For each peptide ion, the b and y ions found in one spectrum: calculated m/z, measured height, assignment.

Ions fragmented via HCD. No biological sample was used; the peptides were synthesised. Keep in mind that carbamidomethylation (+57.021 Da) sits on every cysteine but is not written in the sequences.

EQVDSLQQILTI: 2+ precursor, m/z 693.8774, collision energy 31
132.102=120 y1
233.150=999 y2
258.108=230 b2
346.234=90 y3
357.177=60 b3
472.204=30 b4
559.236=50 b5
672.320=160 b6
800.378=130 b7
928.437=410 b8
1041.521=210 b9

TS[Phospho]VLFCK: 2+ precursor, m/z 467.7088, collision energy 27
147.113=110 y1
269.053=80 b2
284.152=20 y4 2+
307.143=280 y2
333.686=20 y5 2+
368.122=20 b3
454.212=659 y3
481.206=20 b4
567.296=999 y4
666.364=200 y5
833.363=50 y6

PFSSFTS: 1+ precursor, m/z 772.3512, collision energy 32
207.098=110 y2
245.128=999 b2
332.160=929 b3
354.166=100 y3
419.193=430 b4
566.261=130 b5